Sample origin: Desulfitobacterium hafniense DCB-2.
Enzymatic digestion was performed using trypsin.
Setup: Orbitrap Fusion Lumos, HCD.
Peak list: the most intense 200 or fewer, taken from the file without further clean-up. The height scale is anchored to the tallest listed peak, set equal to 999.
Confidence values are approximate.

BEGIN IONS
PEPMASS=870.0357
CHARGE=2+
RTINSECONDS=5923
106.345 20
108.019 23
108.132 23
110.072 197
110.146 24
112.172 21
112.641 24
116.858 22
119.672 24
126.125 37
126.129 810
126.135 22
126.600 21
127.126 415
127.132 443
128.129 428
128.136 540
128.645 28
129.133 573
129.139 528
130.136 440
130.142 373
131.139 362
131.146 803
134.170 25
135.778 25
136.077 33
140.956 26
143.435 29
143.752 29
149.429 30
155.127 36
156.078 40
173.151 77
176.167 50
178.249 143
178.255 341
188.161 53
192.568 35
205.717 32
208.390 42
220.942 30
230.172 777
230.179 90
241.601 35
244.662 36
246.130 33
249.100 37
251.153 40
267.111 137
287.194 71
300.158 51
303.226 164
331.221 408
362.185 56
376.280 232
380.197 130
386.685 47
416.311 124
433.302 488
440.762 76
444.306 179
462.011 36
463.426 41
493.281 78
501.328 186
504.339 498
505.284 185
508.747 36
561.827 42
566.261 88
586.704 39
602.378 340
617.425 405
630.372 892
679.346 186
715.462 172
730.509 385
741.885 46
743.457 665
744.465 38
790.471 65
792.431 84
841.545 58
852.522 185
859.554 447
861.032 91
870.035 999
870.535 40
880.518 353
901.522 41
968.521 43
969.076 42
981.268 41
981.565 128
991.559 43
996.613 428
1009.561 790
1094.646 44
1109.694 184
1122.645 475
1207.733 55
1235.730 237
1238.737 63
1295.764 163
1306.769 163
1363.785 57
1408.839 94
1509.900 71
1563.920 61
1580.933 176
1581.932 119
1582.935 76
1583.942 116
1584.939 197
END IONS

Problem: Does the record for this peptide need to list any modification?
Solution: Yes. The peptide carries the following: a TMT 6/10/11-plex tag on the N-terminus and a TMT 6/10/11-plex tag on K12.

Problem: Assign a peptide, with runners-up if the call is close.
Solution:
1) (tmt)-TIGELHELLAGK(tmt) - 0.99

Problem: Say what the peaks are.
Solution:
* 870.04 = parent^2
* 630.37 = b4
* 126.13 = tag reporter
* 131.15 = tag reporter
* 1009.56 = b7
* 230.17 = intact tag
* 743.46 = b5
* 129.13 = tag reporter
* 128.14 = tag reporter
* 129.14 = tag reporter
* 504.34 = y3
* 433.30 = y2
* 1122.65 = b8
* 859.55 = y6
* 127.13 = tag reporter
* 130.14 = tag reporter
* 996.61 = y7
* 128.13 = tag reporter
* 127.13 = tag reporter
* 331.22 = b1
* 617.43 = y4
* 730.51 = y5
* 130.14 = tag reporter
* 131.14 = tag reporter
* 880.52 = b6
* 602.38 = a4
* 1235.73 = b9
* 376.28 = y1
* 110.07 = imm H
* 501.33 = b3
* 505.28 = b7^2
* 852.52 = a6
* 1109.69 = y8
* 444.31 = b2
* 715.46 = a5
* 303.23 = a1
* 1306.77 = b10
* 1295.76 = y10
* 267.11 = int HE
* 380.20 = int ELH
* 981.57 = a7
* 416.31 = a2
* 1408.84 = y11
* 861.03 = parent-18^2
* 493.28 = int LHEL
* 440.76 = b6^2
* 1238.74 = y9
* 841.55 = y6-18
* 1363.79 = b11
* 362.19 = int ELH-18
* 1207.73 = a9
* 300.16 = int IGE
* 1094.65 = a8
* 991.56 = b7-18
* 561.83 = b8^2
* 251.15 = int LH
* 870.54 = parent^2 13C
* 744.47 = b5 13C
* 249.10 = int HE-18
* 126.13 = tag reporter
* 126.14 = tag reporter

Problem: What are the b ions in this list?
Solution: b1, b2, b3, b4, b5, b6, b7, b8, b9, b10 and b11.

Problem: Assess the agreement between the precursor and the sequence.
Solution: The m/z should be 870.0270 in theory, so the error is +10.0 ppm.